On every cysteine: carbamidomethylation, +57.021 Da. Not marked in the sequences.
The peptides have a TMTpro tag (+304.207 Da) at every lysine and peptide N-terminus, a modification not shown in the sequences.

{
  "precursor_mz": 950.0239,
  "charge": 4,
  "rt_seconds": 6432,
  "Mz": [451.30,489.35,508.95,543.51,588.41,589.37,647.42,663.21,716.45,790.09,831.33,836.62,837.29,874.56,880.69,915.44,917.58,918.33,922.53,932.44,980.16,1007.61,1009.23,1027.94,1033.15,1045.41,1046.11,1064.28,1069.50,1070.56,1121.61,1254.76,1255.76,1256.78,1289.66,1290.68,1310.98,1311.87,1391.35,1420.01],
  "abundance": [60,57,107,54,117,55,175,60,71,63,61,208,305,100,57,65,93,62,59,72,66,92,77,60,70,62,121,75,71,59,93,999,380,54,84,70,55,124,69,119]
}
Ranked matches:
- AIVQDQGCLPGLILFMDHPNPPVVHSALLALR via the M+1 peak [tentative]
- AIVQDQGCLPGLILFMDHPN[+0.9840]PPVVHSALLALR [doubtful]
Either deamidation, or the instrument picked a heavier isotope.
Explained peaks (top candidate): 880.69 y8, 1007.61 y18^2, 836.62 y23^3, 874.56 y24^3, 489.35 b2, 588.41 b3, 716.45 b4, 831.33 b5, 508.95 b7^2, 1289.66 b9, 589.37 b3 13C, 1290.68 b9 13C

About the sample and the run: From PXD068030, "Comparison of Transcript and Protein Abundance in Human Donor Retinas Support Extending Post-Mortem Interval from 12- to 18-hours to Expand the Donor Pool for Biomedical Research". The origin of the sample is Homo sapiens. Conditions of this sample: material: retina (macular punch inferior to fovea); mixed in multiplex: post-mortem interval 12 h and 18 h, 7 donors; fraction: high pH fraction 34% acetonitrile. The peptides result from digestion with trypsin. Fragment spectra were generated by CID and measured on Orbitrap Eclipse. MS2 resolution: low (0.5 m/z tolerance).